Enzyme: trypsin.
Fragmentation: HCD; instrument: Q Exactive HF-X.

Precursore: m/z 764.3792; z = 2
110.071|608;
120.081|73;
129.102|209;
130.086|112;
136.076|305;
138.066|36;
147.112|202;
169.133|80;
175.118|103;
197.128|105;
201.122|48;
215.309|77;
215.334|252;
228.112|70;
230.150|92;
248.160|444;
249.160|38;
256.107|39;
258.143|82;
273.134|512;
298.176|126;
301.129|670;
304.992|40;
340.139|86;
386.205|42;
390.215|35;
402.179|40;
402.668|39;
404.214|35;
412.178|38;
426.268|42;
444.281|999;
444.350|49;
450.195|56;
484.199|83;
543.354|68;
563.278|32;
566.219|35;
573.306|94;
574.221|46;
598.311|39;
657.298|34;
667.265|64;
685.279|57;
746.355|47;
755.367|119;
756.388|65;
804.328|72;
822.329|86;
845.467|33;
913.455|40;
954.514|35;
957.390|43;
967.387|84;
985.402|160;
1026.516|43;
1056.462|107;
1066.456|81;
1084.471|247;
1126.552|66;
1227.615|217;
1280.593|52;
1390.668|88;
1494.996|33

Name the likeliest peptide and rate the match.
HYTGDFTYVPVTK - firm, 99%

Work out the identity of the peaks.
imm(H) = 110.071; imm(F) = 120.081; y1-H2O = 129.102; y1-NH3 = 130.086; imm(Y) = 136.076; y1 = 147.112; internal VP-CO = 169.133; internal VP = 197.128; internal VT = 201.122; y2-H2O = 230.150; y2 = 248.160; a2 = 273.134; internal PVT = 298.176; b2 = 301.129; b3 = 402.179; b7-H2O++ = 402.668; y4-H2O = 426.268; y4 = 444.281; b8-H2O++ = 484.199; y5 = 543.354; b5 = 574.221; precursor-H2O++ = 755.367; b7-H2O = 804.328; b7 = 822.329; y8 = 954.514; b8-H2O = 967.387; b8 = 985.402; b9-H2O = 1066.456; b9 = 1084.471; y11 = 1227.615; b11 = 1280.593; y12 = 1390.668

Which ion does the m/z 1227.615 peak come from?
At m/z 1227.615 the ion is y11, which denotes the last 11 residues (TGDFTYVPVTK), charge 1+.

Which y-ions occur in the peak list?
y1, y2, y4, y5, y8, y11 and y12.

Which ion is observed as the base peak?
You are looking at y4 at m/z 444.281, which corresponds to the last 4 residues (PVTK), charge 1+.